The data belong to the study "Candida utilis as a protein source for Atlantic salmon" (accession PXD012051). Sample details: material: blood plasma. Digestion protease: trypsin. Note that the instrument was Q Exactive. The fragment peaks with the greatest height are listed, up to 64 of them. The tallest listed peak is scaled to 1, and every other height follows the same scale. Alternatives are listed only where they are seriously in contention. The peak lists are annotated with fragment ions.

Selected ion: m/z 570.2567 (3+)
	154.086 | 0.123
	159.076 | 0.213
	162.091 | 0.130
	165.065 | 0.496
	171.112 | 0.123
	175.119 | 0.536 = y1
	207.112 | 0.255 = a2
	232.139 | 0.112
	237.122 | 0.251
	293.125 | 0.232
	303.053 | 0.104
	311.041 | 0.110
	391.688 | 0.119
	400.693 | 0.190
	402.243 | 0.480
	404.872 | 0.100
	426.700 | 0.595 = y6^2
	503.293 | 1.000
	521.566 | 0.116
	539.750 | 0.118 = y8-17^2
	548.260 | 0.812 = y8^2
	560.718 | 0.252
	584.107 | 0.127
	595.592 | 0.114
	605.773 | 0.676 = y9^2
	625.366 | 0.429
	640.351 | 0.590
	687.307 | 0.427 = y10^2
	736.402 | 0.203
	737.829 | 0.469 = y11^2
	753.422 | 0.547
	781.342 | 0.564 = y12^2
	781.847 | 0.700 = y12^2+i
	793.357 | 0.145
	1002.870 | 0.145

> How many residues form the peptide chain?
The peptide has 13 residues.

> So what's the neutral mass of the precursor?
Evaluating 3 × (m/z − 1.00728) gives 1707.748 Da.

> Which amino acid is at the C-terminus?
Arginine, R.

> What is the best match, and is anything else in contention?
FSTYDKDNDRYER, probability 99%

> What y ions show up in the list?
y1, y6, y8, y9, y10, y11 and y12.

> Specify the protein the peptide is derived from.
Fibrinogen-like protein 1 (fgl1, A0A1S3SVF8), residues 231 to 243.

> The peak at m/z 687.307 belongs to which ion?
At m/z 687.307: y10^2, corresponding to the last 10 residues (YDKDNDRYER), charge 2+.